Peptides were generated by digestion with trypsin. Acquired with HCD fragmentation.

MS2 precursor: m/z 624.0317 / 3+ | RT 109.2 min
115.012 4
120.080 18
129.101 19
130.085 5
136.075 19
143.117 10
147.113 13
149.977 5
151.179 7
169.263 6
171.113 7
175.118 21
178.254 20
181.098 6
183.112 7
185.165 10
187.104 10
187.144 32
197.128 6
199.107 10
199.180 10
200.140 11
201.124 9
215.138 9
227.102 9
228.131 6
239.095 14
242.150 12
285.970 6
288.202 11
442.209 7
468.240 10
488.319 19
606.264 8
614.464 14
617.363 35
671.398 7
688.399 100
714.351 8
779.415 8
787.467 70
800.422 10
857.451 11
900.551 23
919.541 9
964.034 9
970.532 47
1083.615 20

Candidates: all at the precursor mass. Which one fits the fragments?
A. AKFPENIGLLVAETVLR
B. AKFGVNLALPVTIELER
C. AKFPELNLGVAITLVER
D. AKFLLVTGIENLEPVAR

The peptide is AKFPENIGLLVAETVLR (A). The b and y ions that match come to 12 for A, 2 for B, 6 for C and 2 for D.

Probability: 99%
What each peak is: y6 at 688.40; y7 at 787.47; b9 at 970.53; y5 at 617.36; y8 at 900.55; y1 at 175.12; b10 at 1083.62; y4 at 488.32; F immonium at 120.08; b8 at 857.45; y2 at 288.20; b2 at 200.14; internal PE-CO at 199.11; internal IG-CO at 143.12; b7 at 800.42; internal PE at 227.10; internal TV at 201.12; internal IG at 171.11; b2-NH3 at 183.11